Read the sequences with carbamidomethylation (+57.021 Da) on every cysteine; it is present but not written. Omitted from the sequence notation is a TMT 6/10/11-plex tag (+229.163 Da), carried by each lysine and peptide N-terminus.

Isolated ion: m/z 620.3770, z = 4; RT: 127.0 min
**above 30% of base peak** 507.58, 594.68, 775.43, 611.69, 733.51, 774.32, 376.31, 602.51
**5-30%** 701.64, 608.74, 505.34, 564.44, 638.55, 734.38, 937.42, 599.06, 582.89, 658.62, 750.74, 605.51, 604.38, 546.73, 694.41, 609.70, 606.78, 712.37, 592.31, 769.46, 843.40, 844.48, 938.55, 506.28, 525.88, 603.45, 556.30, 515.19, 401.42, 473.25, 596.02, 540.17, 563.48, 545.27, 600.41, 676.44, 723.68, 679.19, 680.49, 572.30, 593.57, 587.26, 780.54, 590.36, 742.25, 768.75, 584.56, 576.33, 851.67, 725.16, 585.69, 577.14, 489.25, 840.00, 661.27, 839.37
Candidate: DVKPDNFLMGLGKK 95%
Modified residues: only the fixed ones; Precursor error: -2.5 ppm; Backbone bonds with an ion: 6 of 13; Precursor neutral mass: 2477.479 Da; Residues the ladder does not order: D1-K3, P4-D5, F7-L8, M9-G12
What each peak is:
- b5 2+, 507.58
- y2, 733.51
- y1, 376.31
- b6 2+, 564.44
- y2 M+1, 734.38
- b8 2+, 694.41
- b3 2+, 401.42
- y8 2+, 676.44

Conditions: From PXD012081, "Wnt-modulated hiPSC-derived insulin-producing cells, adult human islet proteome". The sample was sourced from Homo sapiens. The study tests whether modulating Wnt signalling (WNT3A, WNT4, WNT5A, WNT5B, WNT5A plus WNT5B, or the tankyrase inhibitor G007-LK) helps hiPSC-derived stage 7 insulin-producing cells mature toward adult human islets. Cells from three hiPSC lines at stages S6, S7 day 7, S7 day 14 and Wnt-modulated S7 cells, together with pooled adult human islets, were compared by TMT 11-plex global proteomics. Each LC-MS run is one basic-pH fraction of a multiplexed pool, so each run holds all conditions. Conditions of this sample: run type: fraction series; material: hiPSC-derived pancreatic endocrine cells and adult pancreatic islets (mixed in TMT pool); extract: basic pH reversed-phase peptide fraction. Digestion enzyme: trypsin. For these measurements the instrument was Orbitrap Fusion and fragmentation was done by CID. Fragment masses are of low resolution, good to about 0.5 m/z.